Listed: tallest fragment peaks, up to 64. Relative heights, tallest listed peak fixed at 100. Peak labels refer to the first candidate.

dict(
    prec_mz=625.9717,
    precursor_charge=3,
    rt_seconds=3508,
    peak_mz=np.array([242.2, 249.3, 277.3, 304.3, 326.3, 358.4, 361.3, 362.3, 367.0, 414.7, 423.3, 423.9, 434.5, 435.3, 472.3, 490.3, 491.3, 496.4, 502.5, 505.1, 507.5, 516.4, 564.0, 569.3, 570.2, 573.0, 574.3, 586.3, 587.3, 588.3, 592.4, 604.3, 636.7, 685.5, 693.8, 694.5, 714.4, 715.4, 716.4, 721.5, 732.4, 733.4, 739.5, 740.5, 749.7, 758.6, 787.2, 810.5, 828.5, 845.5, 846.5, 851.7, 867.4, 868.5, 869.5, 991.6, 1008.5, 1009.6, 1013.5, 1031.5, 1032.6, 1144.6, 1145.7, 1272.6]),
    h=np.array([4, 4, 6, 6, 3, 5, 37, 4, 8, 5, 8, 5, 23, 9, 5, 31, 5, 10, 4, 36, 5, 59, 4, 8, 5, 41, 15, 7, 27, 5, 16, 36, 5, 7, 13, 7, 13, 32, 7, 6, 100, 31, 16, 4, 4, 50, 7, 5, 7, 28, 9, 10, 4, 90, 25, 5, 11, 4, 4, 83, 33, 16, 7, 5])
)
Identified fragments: 732.4 y(6), 868.5 b(5), 1031.5 b(6), 516.4 b(6)^2, 758.6 b(10)^2, 573.0 b(7)^2, 361.3 y(3), 604.3 y(5), 505.1 y(8)^2, 1032.6 b(6)+i, 733.4 y(6)+i, 490.3 y(4), 845.5 y(7), 587.3 y(5)-17, 869.5 b(5)+i, 739.5 b(4), 592.4 b(3), 1144.6 b(7), 574.3 b(3)-18, 693.8 b(9)^2, 714.4 y(6)-18, 1008.5 y(8), 851.7 b(12)^2, 846.5 y(7)+i, 423.3 y(7)^2, 367.0 y(6)^2, 569.3 y(9)^2, 1145.7 b(7)+i, 586.3 y(5)-18, 304.3 y(2), 721.5 b(4)-18, 588.3 y(5)-17+i, 1272.6 b(8), 472.3 y(4)-18, 491.3 y(4)+i, 507.5 b(6)-18^2, 564.0 b(7)-18^2, 362.3 y(3)+i, 1013.5 b(6)-18, 740.5 b(4)+i, 1009.6 y(8)+i
Rank 1: (itraq8)-EASFEYLQNEGER, probability 99%
PTMs: an iTRAQ 8-plex tag on the N-terminus
Precursor mass error: -1.1 ppm
Share of listed intensity explained: 84%
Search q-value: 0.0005
Precursor neutral mass: 1874.893 Da

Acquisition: The sample derives from Rattus rattus. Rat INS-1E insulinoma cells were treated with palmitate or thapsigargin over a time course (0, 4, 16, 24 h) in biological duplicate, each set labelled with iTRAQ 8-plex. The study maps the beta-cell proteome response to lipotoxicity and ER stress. Recorded for this sample: material: INS-1E insulinoma cells; strain: INS-1E. Digestion: trypsin. MS2 spectra: CID, acquired on LTQ Orbitrap Velos. Fragments were measured at unit resolution, so match them within 0.5 m/z.